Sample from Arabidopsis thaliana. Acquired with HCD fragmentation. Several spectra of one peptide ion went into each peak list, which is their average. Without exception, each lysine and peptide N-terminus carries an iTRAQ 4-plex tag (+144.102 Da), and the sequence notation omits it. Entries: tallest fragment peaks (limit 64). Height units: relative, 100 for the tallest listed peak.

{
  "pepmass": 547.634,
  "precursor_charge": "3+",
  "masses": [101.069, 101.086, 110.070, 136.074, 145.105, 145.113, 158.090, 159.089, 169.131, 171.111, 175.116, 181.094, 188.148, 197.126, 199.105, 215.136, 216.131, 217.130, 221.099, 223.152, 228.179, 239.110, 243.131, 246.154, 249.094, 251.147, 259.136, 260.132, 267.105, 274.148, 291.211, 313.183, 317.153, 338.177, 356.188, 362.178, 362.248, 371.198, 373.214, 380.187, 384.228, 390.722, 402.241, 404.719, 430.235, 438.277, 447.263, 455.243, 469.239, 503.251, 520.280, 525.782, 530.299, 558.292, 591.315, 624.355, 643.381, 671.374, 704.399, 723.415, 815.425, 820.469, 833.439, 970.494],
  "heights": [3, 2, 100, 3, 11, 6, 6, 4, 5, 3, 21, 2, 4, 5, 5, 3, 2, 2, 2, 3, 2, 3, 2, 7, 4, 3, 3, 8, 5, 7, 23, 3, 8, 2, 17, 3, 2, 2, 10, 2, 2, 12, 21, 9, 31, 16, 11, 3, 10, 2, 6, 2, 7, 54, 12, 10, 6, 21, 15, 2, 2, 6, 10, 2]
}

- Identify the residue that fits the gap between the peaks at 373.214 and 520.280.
  Difference 147.066, in line with phenylalanine (F) (residue mass 147.068).

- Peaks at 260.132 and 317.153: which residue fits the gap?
  The peaks are 57.021 apart, matching glycine (G) with residue mass 57.021.

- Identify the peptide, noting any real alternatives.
  DGLQLHELAFPTR (99%)

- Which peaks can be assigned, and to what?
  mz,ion
110.07,imm(H)
558.29,b4
430.24,b3
671.37,b5
175.12,y1
402.24,a3
356.19,y3-NH3
704.40,y6
591.32,y5
145.11,intact tag
373.21,y3
833.44,y7
469.24,b7 2+
404.72,b6 2+
260.13,b1
317.15,b2
530.30,a4
643.38,a5
520.28,y4
158.09,y1-NH3
199.11,internal PT
267.11,internal HE
249.09,internal HE-H2O
362.18,internal LHE-H2O
259.14,y2-NH3
239.11,internal HE-CO
223.15,internal LH-CO
171.11,internal GL
215.14,internal EL-CO
251.15,internal LH
101.07,imm(Q)
525.78,b8 2+
815.43,y7-H2O
380.19,internal LHE
503.25,y4-NH3
243.13,internal EL
970.49,y8
181.09,internal PT-H2O

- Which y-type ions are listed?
  y1, y3, y4, y5, y6, y7 and y8.

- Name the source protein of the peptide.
  Glutamate synthase 1 [NADH], chloroplastic (GLT1, Q9LV03), residues 908 to 920.